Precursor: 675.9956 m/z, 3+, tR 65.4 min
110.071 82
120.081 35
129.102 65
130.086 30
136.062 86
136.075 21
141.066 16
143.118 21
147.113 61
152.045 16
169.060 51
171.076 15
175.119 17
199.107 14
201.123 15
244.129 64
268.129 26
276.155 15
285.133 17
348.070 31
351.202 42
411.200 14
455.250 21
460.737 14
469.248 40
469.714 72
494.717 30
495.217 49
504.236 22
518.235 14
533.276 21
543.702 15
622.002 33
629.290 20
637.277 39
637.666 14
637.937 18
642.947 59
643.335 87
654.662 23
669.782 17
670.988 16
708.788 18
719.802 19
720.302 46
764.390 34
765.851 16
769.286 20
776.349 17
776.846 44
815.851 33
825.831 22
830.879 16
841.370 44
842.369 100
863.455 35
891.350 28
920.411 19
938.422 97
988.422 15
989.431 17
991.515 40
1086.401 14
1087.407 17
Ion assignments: 643.34 = precursor-H3PO4 3+; 110.07 = imm(H); 129.10 = y1-H2O; 147.11 = y1; 991.52 = y8; 469.25 = b8-H3PO4 2+; 120.08 = imm(F); 863.46 = y7; 764.39 = y6; 130.09 = y1-NH3; 654.66 = precursor-CH4SO 3+; 533.28 = b9-H3PO4 2+; 285.13 = b2; 276.16 = y2; 518.24 = b8 2+
Possible peptides:
- HFDKIT(ph)NVQVIM(ox)EVEK: 90%
Formula: C86H141N22O30PS
Calculated monoisotopic mass: 2024.9642 Da
Matched intensity: 29%
Bonds covered: 6 of 15
Organism: Pseudomonas aeruginosa
Residues the ladder does not order: H1-F2, D3-V8, I11-V14

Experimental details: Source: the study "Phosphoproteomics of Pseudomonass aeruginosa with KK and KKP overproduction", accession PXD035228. Sample from Pseudomonas aeruginosa PAO1. Conditions of this sample: strain: PAO1; genotype: overexpression of pfkA-pfkB-pfpC (KKP) from pHERD20T; treatment: L-arabinose induction; medium: LB with ampicillin. Protease: trypsin. For these measurements the instrument was Q Exactive HF and fragmentation was done by HCD.